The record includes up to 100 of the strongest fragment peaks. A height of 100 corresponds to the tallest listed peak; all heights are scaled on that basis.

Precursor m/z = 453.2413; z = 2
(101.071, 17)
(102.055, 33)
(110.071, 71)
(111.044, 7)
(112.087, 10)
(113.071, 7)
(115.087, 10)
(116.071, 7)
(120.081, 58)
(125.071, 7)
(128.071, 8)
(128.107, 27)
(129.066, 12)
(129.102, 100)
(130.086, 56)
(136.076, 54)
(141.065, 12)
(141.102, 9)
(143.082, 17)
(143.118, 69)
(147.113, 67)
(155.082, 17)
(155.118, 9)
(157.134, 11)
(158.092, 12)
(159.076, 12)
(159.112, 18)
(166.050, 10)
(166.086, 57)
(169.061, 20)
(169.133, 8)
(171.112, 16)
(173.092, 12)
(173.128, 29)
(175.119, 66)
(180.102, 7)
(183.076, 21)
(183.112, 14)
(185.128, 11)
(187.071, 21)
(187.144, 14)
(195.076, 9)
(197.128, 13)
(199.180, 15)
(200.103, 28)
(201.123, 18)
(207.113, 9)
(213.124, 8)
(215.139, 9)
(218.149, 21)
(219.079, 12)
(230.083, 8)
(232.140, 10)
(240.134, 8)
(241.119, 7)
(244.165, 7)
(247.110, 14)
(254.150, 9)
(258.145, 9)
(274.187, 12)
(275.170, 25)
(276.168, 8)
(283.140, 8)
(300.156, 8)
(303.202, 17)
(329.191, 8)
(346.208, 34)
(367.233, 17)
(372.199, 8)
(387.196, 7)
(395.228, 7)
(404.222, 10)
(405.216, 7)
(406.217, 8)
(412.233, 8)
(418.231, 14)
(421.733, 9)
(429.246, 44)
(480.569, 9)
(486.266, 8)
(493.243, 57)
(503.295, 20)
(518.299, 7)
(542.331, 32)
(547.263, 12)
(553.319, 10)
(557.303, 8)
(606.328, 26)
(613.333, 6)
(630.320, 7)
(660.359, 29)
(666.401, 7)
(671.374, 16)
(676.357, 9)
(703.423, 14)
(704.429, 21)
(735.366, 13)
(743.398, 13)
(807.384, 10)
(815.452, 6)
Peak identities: 102.055 -> a1, 129.102 -> y1-H2O, 130.086 -> y1-NH3, 147.113 -> y1, 159.076 -> a2, 169.061 -> b2-H2O, 187.071 -> b2, 200.103 -> internal AGA, 201.123 -> y2-NH3, 218.149 -> y2, 258.145 -> y3-NH3, 275.170 -> y3, 300.156 -> b3, 346.208 -> y4, 395.228 -> b4-H2O, 429.246 -> y5-CH4SO, 493.243 -> y5, 542.331 -> y6-CH4SO, 606.328 -> y6
Suggested sequence: EGLIM(ox)AGAK, near certain, 99%
PTMs: oxidation on M5
Chemical formula: C38H68N10O13S
Calculated monoisotopic mass: 904.4688 Da
Error: -0.8 ppm
Share of listed intensity explained: 33%
Backbone bonds with an ion: 7 of 8
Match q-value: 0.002
Measured neutral mass: 904.468 Da
Order not fixed by the main ion series: E1-G2

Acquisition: Sample: Drosophila melanogaster. Protease used: trypsin. MS/MS on Q Exactive, fragmentation by HCD.